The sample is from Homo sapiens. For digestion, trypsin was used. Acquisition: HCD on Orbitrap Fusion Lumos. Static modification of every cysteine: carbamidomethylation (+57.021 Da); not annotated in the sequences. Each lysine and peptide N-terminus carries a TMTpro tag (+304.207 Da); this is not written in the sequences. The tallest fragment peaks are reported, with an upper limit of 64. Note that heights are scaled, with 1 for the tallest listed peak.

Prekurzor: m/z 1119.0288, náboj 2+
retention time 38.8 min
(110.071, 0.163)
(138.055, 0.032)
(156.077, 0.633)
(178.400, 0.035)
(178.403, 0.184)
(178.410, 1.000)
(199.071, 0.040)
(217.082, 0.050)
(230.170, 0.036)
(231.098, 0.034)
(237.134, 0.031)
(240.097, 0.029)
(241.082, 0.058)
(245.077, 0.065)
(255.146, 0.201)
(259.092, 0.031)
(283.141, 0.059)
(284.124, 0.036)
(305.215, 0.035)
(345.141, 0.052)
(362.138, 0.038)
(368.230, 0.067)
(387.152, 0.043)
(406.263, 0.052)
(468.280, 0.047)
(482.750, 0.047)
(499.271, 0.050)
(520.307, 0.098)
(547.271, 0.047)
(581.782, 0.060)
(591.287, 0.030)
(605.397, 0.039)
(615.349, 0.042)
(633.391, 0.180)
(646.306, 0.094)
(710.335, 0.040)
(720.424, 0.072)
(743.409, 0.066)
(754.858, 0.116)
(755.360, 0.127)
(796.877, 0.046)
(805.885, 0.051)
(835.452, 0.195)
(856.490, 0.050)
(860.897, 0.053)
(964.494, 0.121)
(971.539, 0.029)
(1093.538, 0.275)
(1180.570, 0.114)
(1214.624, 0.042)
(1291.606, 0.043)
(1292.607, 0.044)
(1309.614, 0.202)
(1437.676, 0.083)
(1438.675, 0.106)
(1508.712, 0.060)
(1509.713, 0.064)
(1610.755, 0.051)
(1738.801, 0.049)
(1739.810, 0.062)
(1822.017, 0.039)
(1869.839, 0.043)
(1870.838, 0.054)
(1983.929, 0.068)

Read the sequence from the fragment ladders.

The precursor ion (m/z 1119.0288, charge 2+) has a neutral mass of 2236.043 Da.

y series read C-terminus first; origin at water plus a proton (19.018):
y1 156.077: +137.059 = H
y2 255.146: +99.069 = V
y3 368.230: +113.084 = L/I
y4 499.271: +131.041 = M
Step from the last y ion to MH+: 1737.78 = an unassigned stretch

b ladder, starting at 1.007 for a proton, read from the N-terminus:
b1 406.263: +405.256 = T with the terminal +304.21
b2 520.307: +114.044 = N
b3 633.391: +113.084 = L/I
b4 720.424: +87.033 = S
b5 835.452: +115.028 = D
b6 964.494: +129.042 = E
b7 1093.538: +129.044 = E
b8 1180.570: +87.032 = S
b9 1309.614: +129.044 = E
b10 1437.676: +128.062 = Q
b11 1508.712: +71.036 = A
b13 1738.801: +230.089 = a gap consistent with E + T, or M + V
b14 1869.839: +131.038 = M
Taking water and the last b ion from MH+ leaves 349.20 = an unassigned stretch

Result: TNLSDEESEQA[230.089]MLVH, incomplete where a mass is shown. L is written for L/I.

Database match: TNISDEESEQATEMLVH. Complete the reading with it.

230.089: TE, 230.090 by calculation
Peptide mass: 2236.049 Da (calculated).

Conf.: 99%
Fragment ions: 110.071 -> H immonium, 156.077 -> y1, 199.071 -> int(ES-H2O), 217.082 -> int(ES), 231.098 -> int(TE), 237.134 -> y2-H2O, 241.082 -> int(EE-H2O), 245.077 -> int(DE), 255.146 -> y2, 259.092 -> int(EE), 305.215 -> tag ion, 345.141 -> int(SEQ), 362.138 -> int(TEM), 368.230 -> y3, 406.263 -> b1, 499.271 -> y4, 520.307 -> b2, 605.397 -> a3, 633.391 -> b3, 720.424 -> b4, 835.452 -> b5, 964.494 -> b6, 1093.538 -> b7, 1180.570 -> b8, 1291.606 -> b9-H2O, 1292.607 -> b9-H2O isotope, 1309.614 -> b9, 1437.676 -> b10, 1438.675 -> b10 isotope, 1508.712 -> b11, 1509.713 -> b11 isotope, 1738.801 -> b13, 1739.810 -> b13 isotope, 1869.839 -> b14, 1870.838 -> b14 isotope